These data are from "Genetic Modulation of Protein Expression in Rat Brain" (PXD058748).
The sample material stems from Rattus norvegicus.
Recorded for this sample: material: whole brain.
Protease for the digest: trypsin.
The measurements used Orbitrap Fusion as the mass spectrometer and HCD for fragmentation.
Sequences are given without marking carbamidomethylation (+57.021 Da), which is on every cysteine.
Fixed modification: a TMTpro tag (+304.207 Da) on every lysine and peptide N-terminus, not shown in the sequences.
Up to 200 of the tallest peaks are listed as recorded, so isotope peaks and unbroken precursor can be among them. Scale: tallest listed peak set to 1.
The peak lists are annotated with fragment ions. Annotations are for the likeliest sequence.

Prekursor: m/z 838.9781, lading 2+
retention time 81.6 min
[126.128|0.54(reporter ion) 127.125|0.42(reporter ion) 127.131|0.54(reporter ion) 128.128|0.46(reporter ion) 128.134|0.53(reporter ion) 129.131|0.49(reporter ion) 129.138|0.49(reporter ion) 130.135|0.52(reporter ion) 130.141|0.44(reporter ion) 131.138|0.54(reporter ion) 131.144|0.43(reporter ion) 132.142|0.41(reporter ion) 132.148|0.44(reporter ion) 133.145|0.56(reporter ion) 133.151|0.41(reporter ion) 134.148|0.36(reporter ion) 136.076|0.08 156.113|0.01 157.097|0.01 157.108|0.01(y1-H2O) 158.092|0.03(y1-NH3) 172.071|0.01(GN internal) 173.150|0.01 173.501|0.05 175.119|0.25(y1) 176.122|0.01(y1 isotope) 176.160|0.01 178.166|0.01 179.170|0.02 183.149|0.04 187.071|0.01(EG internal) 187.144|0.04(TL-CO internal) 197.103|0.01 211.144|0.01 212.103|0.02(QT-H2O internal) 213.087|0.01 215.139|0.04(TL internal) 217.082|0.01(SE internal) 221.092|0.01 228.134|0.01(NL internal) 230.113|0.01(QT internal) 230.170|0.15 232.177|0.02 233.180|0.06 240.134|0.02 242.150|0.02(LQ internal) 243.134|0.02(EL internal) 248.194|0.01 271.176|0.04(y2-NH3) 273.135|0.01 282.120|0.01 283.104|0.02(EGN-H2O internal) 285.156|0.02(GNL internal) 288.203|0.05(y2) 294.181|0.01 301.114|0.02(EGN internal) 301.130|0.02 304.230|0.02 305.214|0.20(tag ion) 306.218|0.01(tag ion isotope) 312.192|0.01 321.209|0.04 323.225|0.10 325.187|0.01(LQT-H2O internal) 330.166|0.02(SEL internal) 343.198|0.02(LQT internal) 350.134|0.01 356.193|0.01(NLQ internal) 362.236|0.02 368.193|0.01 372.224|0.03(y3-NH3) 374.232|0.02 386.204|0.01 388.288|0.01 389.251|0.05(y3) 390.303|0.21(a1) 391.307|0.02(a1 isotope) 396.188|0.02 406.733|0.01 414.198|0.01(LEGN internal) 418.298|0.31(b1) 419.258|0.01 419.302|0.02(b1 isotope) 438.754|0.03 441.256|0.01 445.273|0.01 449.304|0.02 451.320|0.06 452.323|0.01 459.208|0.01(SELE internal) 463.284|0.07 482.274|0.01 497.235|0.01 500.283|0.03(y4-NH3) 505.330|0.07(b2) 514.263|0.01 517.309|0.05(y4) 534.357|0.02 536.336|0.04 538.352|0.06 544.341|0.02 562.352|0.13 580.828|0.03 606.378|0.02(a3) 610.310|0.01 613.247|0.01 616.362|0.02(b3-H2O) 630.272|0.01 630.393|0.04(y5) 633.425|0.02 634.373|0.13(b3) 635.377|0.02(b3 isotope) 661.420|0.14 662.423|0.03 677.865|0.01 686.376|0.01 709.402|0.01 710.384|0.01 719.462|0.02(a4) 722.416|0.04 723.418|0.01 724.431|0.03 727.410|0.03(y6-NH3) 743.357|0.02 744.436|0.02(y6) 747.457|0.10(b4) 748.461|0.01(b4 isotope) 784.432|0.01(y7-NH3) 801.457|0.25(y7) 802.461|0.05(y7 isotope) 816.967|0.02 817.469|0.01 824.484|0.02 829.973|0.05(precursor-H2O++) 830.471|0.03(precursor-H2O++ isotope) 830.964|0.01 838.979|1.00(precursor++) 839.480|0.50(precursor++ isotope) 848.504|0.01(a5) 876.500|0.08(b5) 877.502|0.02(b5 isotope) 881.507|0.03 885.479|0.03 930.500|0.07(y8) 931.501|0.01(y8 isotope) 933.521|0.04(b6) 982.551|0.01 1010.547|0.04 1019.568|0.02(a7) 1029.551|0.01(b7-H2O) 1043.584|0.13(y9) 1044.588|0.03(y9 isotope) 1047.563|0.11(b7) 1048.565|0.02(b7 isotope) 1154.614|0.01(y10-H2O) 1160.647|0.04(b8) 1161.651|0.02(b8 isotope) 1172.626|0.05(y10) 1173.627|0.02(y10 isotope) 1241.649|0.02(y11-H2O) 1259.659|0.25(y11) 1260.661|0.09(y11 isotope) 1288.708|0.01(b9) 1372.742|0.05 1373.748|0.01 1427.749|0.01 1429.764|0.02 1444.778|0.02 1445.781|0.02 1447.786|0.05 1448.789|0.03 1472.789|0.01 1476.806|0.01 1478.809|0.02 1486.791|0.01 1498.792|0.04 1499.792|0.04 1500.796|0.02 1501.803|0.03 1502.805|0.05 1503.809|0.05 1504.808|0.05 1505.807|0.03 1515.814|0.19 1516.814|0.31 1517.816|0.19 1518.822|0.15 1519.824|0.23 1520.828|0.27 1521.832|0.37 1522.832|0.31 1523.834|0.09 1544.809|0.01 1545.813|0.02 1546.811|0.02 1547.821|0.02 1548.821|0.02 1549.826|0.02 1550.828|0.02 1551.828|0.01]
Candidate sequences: {"ISELEGNLQTLR": "secure"}
Elemental formula: C66[13C]7H126N18[15N]2O24
Theoretical neutral mass: 1675.9429 Da
Explained intensity: 73%
Bond coverage: 11 of 11
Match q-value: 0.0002
Protein match: Neurabin-2 (Ppp1r9b, O35274)
Location: 801-812
Taxon: Rattus norvegicus
Observed mass: 1675.942 Da
Residues the ladder does not order: none